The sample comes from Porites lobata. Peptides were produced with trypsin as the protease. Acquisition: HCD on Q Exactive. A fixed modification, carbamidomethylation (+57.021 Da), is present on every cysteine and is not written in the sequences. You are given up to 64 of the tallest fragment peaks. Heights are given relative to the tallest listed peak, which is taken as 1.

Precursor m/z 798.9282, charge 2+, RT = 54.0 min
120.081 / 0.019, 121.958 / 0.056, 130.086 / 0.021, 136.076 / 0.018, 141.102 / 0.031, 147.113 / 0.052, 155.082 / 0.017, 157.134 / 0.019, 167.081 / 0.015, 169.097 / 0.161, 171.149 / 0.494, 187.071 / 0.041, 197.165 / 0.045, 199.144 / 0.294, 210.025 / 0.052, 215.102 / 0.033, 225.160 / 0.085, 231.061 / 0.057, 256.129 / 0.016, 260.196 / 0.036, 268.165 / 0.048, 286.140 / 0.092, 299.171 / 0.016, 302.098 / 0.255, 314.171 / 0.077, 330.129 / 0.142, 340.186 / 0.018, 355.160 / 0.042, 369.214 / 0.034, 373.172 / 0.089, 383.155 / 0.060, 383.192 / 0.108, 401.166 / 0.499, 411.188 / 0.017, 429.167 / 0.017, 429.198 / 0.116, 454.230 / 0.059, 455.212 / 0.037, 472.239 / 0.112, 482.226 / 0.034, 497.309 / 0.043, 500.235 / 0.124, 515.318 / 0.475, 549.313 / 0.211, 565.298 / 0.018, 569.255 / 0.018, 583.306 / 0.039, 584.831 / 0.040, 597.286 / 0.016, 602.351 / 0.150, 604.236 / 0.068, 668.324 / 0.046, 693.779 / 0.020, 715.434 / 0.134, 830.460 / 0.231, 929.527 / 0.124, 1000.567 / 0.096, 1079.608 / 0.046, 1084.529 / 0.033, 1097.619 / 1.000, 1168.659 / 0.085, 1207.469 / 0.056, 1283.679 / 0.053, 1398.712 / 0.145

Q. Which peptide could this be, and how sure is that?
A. VVDDAPAVDLSPGTIK
How sure: confident, 99%
Lower-ranked matches: none

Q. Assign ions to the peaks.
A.
147.113 → y1
260.196 → y2
515.318 → y5
602.351 → y6
715.434 → y7
830.460 → y8
929.527 → y9
1000.567 → y10
1097.619 → y11
549.313 → y11^2+
1168.659 → y12
584.831 → y12^2+
1283.679 → y13
1398.712 → y14
199.144 → b2
314.171 → b3
429.198 → b4
500.235 → b5
597.286 → b6
668.324 → b7
130.086 → y1-NH3
497.309 → y5-H2O
1079.608 → y11-H2O
411.188 → b4-H2O
482.226 → b5-H2O
171.149 → a2
472.239 → a5
141.102 → int AP-CO
155.082 → int PG
169.097 → int AP
187.071 → int DA
215.102 → int VD
231.061 → int DD
256.129 → int PGT
268.165 → int PAV
286.140 → int AVD
302.098 → int DDA
330.129 → int VDD
355.160 → int DAPA
369.214 → int PGTI
383.192 → int PAVD
401.166 → int VDDA
583.306 → int PAVDLS

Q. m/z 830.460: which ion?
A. At m/z 830.460 the ion is y8, which denotes the last 8 residues (DLSPGTIK), charge 1+.

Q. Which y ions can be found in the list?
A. y1, y2, y5, y6, y7, y8, y9, y10, y11, y12, y13 and y14.

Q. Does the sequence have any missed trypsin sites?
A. None present.

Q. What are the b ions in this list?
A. b2, b3, b4, b5, b6 and b7.